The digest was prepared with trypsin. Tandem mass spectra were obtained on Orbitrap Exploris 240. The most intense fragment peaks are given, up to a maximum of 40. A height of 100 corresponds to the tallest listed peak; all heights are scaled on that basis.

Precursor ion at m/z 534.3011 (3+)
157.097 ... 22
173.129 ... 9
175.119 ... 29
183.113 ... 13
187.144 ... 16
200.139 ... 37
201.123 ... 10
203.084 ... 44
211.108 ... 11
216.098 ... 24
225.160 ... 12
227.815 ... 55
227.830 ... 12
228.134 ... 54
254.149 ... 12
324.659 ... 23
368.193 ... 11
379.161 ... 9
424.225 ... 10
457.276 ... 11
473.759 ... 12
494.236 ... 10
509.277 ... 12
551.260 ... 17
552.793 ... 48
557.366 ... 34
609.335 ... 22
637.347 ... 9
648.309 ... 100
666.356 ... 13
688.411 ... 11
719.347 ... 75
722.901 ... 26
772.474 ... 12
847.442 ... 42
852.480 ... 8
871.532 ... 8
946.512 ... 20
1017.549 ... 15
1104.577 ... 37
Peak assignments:
* 175.12 = y1+ +R
* 494.24 = y4+ +FGD
* 551.26 = y5+ +G
* 648.31 = y6+ +P
* 324.66 = y6++
* 719.35 = y7+ +A
* 847.44 = y8+ +K
* 424.23 = y8++
* 946.51 = y9+ +V
* 473.76 = y9++
* 1017.55 = y10+ +A
* 509.28 = y10++
* 1104.58 = y11+ +S
* 552.79 = y11++
* 609.34 = y12++ +I
* 666.36 = y13++ +N
* 722.90 = y14++ +L
* 157.10 = b2+ +GV
* 173.13 = int IS-CO
* 183.11 = int IS-H2O
* 200.14 = int KA
* 201.12 = int IS
* 228.13 = int LN
Ranking:
- GVLNISAVKAPGFGDR	highly likely, 90%
Chemical formula: C71H117N21O21 | Error: +5.1 ppm | Share of listed intensity explained: 69% | Cleavages seen: 12 of 15 | Organism: Campylobacter jejuni